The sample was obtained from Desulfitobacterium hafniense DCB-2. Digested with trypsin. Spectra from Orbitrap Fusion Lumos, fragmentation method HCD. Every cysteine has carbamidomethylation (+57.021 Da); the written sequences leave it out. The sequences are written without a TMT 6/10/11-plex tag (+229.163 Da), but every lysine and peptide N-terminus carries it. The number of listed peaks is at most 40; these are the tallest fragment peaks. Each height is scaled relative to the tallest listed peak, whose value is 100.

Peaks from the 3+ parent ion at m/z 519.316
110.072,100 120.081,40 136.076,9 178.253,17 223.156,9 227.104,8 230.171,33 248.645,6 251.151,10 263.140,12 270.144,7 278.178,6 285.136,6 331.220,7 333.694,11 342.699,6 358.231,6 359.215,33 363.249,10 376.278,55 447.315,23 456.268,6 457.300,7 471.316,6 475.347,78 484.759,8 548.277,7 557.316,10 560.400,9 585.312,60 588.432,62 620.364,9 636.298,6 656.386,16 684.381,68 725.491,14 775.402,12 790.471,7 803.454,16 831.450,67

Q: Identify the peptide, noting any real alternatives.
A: EPEVFHLVK
Confidence: confident, 99%
Alternative assignments: nothing close

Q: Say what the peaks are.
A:
m/z 110.072: imm H
m/z 475.347: y2
m/z 684.381: b4
m/z 831.450: b5
m/z 588.432: y3
m/z 585.312: b3
m/z 376.278: y1
m/z 120.081: imm F
m/z 359.215: b1
m/z 230.171: tag ion
m/z 656.386: a4
m/z 803.454: a5
m/z 725.491: y4
m/z 363.249: y4(2+)
m/z 557.316: a3
m/z 251.151: internal HL
m/z 223.156: internal HL-CO
m/z 484.759: b6(2+)
m/z 227.104: internal PE
m/z 331.220: a1
m/z 456.268: b2
m/z 285.136: internal FH